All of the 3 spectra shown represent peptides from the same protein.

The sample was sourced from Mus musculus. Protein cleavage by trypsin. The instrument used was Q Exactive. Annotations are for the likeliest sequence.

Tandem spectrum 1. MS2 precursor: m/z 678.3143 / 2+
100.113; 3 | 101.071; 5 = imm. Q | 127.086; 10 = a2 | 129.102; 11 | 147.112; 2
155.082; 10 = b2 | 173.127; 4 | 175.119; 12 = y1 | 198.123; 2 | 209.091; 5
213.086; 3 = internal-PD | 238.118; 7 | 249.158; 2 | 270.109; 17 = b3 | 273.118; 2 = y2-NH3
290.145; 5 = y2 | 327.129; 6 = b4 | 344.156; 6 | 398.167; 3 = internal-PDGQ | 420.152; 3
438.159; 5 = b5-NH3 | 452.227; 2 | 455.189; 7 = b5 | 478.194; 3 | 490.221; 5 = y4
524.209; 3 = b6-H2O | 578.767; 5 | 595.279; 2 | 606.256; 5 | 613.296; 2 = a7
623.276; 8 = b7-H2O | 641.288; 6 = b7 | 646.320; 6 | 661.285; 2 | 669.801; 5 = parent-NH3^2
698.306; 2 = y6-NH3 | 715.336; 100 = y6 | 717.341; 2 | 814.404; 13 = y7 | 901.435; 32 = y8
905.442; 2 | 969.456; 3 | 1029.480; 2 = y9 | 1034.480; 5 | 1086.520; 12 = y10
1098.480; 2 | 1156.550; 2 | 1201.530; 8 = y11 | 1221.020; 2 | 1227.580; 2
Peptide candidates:
#1 GPDGQSVPQAEDR - confident

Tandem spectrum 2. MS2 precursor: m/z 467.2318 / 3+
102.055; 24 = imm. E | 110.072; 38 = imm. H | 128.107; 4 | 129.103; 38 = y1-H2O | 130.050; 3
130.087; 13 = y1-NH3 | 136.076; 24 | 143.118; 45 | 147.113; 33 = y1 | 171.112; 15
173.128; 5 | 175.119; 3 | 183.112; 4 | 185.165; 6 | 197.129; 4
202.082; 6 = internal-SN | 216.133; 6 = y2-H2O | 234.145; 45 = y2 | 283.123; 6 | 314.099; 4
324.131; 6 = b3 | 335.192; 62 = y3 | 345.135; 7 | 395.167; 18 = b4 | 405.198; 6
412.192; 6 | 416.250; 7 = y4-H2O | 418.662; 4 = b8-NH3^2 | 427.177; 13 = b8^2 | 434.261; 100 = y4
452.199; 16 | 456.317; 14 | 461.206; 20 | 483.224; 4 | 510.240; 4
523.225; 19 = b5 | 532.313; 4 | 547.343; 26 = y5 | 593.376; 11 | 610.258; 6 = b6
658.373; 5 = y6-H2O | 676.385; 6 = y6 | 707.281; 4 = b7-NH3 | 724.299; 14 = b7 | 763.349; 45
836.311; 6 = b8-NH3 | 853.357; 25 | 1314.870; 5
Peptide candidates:
#1 ADHAQSNEIVTSK - confident

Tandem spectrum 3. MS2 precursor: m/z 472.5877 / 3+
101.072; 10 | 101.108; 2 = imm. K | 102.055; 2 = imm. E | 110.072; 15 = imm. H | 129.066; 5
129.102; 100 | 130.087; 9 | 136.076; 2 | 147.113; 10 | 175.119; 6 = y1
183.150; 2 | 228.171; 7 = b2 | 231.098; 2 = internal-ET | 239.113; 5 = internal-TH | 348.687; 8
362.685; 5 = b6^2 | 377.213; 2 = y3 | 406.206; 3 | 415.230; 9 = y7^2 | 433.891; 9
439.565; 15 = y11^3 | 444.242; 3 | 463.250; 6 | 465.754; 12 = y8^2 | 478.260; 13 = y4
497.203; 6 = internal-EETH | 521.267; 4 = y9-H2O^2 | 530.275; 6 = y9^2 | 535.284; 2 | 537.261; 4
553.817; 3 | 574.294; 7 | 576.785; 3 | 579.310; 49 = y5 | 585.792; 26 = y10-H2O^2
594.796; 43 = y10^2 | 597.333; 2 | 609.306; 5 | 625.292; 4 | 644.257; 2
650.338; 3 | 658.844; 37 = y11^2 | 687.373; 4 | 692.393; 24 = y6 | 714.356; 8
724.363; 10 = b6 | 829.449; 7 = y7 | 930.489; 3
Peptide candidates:
#1 VKEETHITTTTR - confident

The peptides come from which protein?
480-kDa ankyrinG (Ank3, W6PPR4).